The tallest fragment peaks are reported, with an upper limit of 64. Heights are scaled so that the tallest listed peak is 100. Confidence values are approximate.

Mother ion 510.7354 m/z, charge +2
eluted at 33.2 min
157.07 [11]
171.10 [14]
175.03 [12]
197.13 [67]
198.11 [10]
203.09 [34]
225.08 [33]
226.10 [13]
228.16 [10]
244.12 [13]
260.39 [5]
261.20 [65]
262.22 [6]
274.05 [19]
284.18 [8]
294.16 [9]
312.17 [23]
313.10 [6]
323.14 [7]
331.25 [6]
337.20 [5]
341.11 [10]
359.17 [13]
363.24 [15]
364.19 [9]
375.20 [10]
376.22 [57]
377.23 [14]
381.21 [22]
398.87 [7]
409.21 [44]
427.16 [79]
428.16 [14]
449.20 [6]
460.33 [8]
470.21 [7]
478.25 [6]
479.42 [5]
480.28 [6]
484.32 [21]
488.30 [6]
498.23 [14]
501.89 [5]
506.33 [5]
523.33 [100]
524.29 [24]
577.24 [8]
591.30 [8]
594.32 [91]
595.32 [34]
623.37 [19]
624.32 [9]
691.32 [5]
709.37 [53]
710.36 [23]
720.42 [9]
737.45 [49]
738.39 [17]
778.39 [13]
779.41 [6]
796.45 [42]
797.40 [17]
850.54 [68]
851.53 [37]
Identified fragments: y2 +NK 261.20 | y3 +D 376.22 | y4 +F 523.33 | y5 +A 594.32 | y6 +D 709.37 | y7 +S 796.45 | y7 2+ 398.87 | b2 +[-17.0265]-QL 225.08 | b3 +S 312.17 | b4 +D 427.16 | b5 +A 498.23 | y2-NH3 244.12 | y3-NH3 359.17 | y4-NH3 506.33 | y5-NH3 577.24 | y6-H2O 691.32 | y7-H2O 778.39 | b3-H2O 294.16 | b4-H2O 409.21 | b5-H2O 480.28 | a2 197.13 | a3 284.18 | a5 470.21 | p-H2O 2+ 501.89 | y3 isotope 377.23 | b4 isotope 428.16 | y4 isotope 524.29 | y5 isotope 595.32 | y6 isotope 710.36 | y7 isotope 797.40
Candidate sequences: {"[-17.0265]-QLSDAFDNK": "very strong"}
Molecular formula: C44H65N11O17 | Calculated monoisotopic mass: 1019.4560 Da | Precursor error: +0.3 ppm | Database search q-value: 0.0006 | Precursor neutral mass: 1019.456 Da | Residues whose order the peaks leave open: Q1-L2, N8-K9

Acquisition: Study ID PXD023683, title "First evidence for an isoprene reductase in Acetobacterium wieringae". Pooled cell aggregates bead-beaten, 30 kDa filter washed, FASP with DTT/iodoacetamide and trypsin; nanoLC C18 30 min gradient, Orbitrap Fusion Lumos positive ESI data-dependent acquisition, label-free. Conditions of this sample: organism: enrichment culture (Acetobacterium wieringae and Comamonas sp.); material: cells; medium: H2/bicarbonate minimal medium; treatment: isoprene; time: 10 days. Peptides were produced with trypsin as the protease. Setup: Orbitrap Fusion Lumos, HCD. Fragment tolerance: 0.5 m/z.